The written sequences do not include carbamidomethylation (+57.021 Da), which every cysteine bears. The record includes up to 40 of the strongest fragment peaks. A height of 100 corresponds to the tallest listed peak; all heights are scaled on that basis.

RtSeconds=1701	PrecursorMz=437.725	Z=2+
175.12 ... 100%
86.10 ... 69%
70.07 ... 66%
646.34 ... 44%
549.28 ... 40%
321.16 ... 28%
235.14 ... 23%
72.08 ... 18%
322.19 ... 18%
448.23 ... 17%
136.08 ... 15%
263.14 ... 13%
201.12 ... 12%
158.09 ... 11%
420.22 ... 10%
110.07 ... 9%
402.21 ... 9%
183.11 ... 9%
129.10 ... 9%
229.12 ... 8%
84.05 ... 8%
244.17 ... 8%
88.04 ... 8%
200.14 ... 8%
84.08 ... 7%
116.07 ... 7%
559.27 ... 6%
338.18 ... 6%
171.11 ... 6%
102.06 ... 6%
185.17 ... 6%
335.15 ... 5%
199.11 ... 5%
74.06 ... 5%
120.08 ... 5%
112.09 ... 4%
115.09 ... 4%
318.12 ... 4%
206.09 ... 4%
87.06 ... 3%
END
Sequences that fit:
1. IDPTICR, probability 99%
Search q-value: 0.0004
Protein match: Ubx6(Yeast)-related (G4VBJ2)
Species: Schistosoma mansoni
Residues whose order the peaks leave open: I1-D2
Fragment matches: 175.12 -> y1; 86.10 -> imm. L/I; 70.07 -> imm. P; 646.34 -> y5; 549.28 -> y4; 448.23 -> y3; 201.12 -> a2; 158.09 -> y1-NH3; 229.12 -> b2; 88.04 -> imm. D; 171.11 -> PT-CO internal; 335.15 -> y2; 199.11 -> PT internal; 74.06 -> imm. T; 112.09 -> imm. R-NH3; 318.12 -> y2-NH3

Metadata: The sample analysed here came from Schistosoma mansoni. Conditions of this sample: material: esophageal fragment; time: adult, 45 days after mouse infection. The protease used was trypsin.